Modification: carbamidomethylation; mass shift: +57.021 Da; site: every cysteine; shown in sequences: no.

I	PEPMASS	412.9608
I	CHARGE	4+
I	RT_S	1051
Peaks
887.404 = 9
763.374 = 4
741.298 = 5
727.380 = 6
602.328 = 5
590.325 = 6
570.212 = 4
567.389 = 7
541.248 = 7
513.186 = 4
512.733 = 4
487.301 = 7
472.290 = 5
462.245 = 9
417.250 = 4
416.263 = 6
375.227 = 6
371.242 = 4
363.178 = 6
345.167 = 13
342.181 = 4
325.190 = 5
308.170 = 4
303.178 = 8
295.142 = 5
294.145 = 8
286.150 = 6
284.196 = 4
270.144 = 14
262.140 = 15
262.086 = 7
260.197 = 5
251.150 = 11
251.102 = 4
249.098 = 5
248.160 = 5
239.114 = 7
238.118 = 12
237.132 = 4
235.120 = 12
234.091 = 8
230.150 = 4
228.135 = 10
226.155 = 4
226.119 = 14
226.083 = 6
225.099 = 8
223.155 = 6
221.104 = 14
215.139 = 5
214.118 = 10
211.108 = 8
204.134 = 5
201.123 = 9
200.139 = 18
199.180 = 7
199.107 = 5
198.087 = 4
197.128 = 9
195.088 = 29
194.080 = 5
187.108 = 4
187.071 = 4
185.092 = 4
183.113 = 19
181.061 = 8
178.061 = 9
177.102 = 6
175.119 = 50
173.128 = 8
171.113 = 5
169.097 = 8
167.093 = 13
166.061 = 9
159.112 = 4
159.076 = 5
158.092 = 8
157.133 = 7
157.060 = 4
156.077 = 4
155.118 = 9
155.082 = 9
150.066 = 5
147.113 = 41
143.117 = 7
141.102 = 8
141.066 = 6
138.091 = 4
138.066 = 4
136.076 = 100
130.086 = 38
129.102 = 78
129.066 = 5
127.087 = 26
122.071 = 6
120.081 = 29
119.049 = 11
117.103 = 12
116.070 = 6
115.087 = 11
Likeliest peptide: VQNLLGHCSQHLDK
Confidence: 99%
Modifications: only the fixed ones
Formula: C69H113N23O22S
Mass error: -0.6 ppm
Share of listed intensity explained: 24%
Neutral mass: 1647.814 Da
Matched peaks: 129.102 y1-H2O, 130.086 y1-NH3, 147.113 y1, 200.139 a2, 211.108 b2-NH3, 214.118 y5+++, 228.135 b2, 262.140 y2, 342.181 b3, 375.227 y3, 512.733 y8++, 541.248 y9++, 727.380 y6, 887.404 y7

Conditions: Proteolytic enzyme: trypsin. Peptide fragmentation: HCD.